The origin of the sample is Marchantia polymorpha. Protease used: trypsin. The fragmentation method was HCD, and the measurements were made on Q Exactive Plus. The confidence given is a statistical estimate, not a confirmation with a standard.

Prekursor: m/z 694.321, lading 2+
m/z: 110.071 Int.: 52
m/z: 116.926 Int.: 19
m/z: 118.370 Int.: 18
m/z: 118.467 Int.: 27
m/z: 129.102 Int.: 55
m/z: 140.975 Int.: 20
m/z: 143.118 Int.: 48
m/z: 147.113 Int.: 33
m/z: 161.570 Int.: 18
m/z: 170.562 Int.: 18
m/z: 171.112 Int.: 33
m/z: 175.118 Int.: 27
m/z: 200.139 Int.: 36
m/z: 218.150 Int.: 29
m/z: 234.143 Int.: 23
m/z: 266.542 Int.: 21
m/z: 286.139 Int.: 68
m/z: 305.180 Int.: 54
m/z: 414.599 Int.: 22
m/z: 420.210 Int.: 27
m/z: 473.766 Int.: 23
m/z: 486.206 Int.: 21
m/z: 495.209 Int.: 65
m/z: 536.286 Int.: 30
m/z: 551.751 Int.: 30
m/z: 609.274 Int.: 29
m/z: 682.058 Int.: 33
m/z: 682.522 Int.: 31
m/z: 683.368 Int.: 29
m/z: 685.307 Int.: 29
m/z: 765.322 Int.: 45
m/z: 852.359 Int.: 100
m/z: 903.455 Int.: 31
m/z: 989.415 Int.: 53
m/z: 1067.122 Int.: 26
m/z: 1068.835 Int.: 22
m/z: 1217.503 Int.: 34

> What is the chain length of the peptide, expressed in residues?
The peptide is 13 residues long.

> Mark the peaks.
y1 = 147.113, y2 = 218.150, y3 = 305.180, y4 = 420.210, y7 = 765.322, y8 = 852.359, y9 = 989.415, y9^2 = 495.209, y10^2 = 551.751, y11^2 = 609.274, b2 = 171.112, b3 = 286.139, b5 = 536.286, y1-H2O = 129.102, y2-H2O = 200.139, y9-H2O^2 = 486.206, a2 = 143.118, p-H2O^2 = 685.307, imm(H) = 110.071

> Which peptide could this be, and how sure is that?
AVDLHSTEDDSAK (prob. 99%)

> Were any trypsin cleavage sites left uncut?
No site was missed.

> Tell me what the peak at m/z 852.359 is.
The peak at m/z 852.359 is assigned to y8, which represents the last 8 residues (STEDDSAK), charge 1+.

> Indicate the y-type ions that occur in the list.
y1, y2, y3, y4, y7, y8, y9, y10 and y11.